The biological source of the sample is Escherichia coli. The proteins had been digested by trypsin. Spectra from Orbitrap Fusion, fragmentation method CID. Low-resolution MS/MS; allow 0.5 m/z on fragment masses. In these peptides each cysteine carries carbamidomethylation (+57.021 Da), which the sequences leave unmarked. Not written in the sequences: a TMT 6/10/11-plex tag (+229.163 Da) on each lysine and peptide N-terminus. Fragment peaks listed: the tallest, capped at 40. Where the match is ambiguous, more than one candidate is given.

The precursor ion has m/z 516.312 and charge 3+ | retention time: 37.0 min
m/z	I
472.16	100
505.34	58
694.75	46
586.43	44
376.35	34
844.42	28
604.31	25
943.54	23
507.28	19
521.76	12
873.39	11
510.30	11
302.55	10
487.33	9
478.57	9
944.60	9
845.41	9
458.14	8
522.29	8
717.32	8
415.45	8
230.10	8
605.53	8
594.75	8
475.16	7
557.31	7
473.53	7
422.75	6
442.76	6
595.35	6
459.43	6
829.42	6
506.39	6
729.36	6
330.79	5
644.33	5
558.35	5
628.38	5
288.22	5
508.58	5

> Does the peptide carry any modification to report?
No reportable modification.

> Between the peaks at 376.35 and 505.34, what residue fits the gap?
For a gap of 128.99, the match is glutamate (E), with residue mass 129.04.

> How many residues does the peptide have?
Number of residues: 10.

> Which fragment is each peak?
ion	m/z
y1	376.35
y2	505.34
y3	604.31
b4	628.38
b5	729.36
b6	844.42
b6^2+	422.75
b7	943.54
b7^2+	472.16
b8^2+	521.76
b9^2+	586.43
y2-18	487.33
y2 isotope	506.39
b6 isotope	845.41
b7 isotope	944.60

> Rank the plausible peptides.
- IGEVTDVVEK	very strong, 99%

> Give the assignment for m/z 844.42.
Assignment for m/z 844.42: b6, i.e. the first 6 residues (IGEVTD), charge 1+.